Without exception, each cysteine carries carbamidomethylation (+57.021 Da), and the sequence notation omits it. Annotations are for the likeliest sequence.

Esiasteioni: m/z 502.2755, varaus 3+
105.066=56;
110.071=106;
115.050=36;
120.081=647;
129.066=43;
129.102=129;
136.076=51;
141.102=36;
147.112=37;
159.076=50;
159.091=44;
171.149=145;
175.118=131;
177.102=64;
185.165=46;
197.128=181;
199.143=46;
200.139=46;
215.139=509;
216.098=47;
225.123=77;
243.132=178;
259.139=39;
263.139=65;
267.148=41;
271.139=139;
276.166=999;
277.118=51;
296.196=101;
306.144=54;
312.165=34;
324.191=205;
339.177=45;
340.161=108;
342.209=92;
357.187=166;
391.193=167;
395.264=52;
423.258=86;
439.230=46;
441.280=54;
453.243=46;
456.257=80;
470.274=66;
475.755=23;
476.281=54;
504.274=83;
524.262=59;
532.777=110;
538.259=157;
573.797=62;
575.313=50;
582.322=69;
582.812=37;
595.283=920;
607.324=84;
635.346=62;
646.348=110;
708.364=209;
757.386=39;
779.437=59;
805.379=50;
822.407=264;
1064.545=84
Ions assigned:
- 175.118: y1 +R
- 276.166: y2 +T
- 391.193: y3 +D
- 538.259: y4 +F
- 595.283: y5 +G
- 708.364: y6 +L
- 822.407: y7 +N
- 1064.545: y8 +K(+114.04)
- 532.777: y8^2
- 243.132: b2 +EL
- 259.139: y2-NH3
- 805.379: y7-NH3
- 524.262: y8-NH3^2
- 573.797: y9-NH3^2
- 225.123: b2-H2O
- 324.191: b3-H2O
- 423.258: b4-H2O
- 779.437: b6-H2O
- 215.139: a2
- 171.149: internal VV-CO
- 199.143: internal VV
- 357.187: internal K(+114.04)N
- 441.280: internal VVK(+114.04)
- 456.257: internal VK(+114.04)N
- 470.274: internal K(+114.04)NL
- 120.081: F immonium
Assignment: ELVVK(+114.04)NLGFDTR
Match confidence: 99%
Formula: C66H109N19O21 | Monoisotopic mass: 1503.8045 Da | Mass error: +0.1 ppm | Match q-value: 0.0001 | Organism: Mus musculus | Observed mass: 1503.805 Da | Order not shown by the fragments: E1-L2

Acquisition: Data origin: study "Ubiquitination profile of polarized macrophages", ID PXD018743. Sample organism: Mus musculus. Sample details: material: macrophages; treatment: vehicle (PBS); extract: K-ε-GG ubiquitin remnant peptide enrichment. Proteins were subjected to digestion with trypsin. Instrument = Q Exactive; fragmentation = HCD.